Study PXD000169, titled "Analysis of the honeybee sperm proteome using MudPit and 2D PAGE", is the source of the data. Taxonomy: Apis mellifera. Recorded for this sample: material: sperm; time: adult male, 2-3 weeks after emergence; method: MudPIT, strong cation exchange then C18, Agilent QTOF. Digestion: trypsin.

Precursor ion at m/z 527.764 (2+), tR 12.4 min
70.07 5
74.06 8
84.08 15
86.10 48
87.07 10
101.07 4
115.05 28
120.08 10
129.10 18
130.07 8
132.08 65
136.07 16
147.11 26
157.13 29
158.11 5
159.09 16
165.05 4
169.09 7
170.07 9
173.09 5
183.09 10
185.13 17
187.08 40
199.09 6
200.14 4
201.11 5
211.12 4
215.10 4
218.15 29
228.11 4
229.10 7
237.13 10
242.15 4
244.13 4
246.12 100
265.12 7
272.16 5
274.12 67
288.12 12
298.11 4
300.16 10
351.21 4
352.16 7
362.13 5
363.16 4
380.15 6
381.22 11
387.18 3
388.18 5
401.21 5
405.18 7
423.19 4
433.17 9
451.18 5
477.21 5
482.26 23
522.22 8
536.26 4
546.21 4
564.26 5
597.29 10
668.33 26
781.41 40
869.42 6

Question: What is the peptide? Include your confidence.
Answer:
1) SWIADTYAK	near certain, 99%

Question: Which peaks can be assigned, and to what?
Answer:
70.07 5 ?
74.06 8 imm. T
84.08 15 imm. K-NH3
86.10 48 imm. L/I
87.07 10 ?
101.07 4 ?
115.05 28 ?
120.08 10 ?
129.10 18 y1-H2O
130.07 8 ?
132.08 65 ?
136.07 16 imm. Y
147.11 26 y1
157.13 29 internal IA-CO
158.11 5 ?
159.09 16 ?
165.05 4 ?
169.09 7 ?
170.07 9 ?
173.09 5 ?
183.09 10 ?
185.13 17 internal IA
187.08 40 ?
199.09 6 ?
200.14 4 y2-H2O
201.11 5 ?
211.12 4 ?
215.10 4 ?
218.15 29 y2
228.11 4 ?
229.10 7 ?
237.13 10 internal TY-CO
242.15 4 ?
244.13 4 ?
246.12 100 a2
265.12 7 internal TY
272.16 5 ?
274.12 67 b2
288.12 12 internal ADT
298.11 4 ?
300.16 10 internal IAD
351.21 4 ?
352.16 7 ?
362.13 5 internal DTY-H2O
363.16 4 ?
380.15 6 internal DTY
381.22 11 y3
387.18 3 ?
388.18 5 ?
401.21 5 internal IADT
405.18 7 ?
423.19 4 ?
433.17 9 ?
451.18 5 internal ADTY
477.21 5 ?
482.26 23 y4
522.22 8 ?
536.26 4 ?
546.21 4 ?
564.26 5 ?
597.29 10 y5
668.33 26 y6
781.41 40 y7
869.42 6 ?

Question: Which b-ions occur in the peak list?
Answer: b2.

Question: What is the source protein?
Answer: glutamate dehydrogenase [NAD(P)(+)] (409253, A0A7M7ILW7), residues 229 to 237.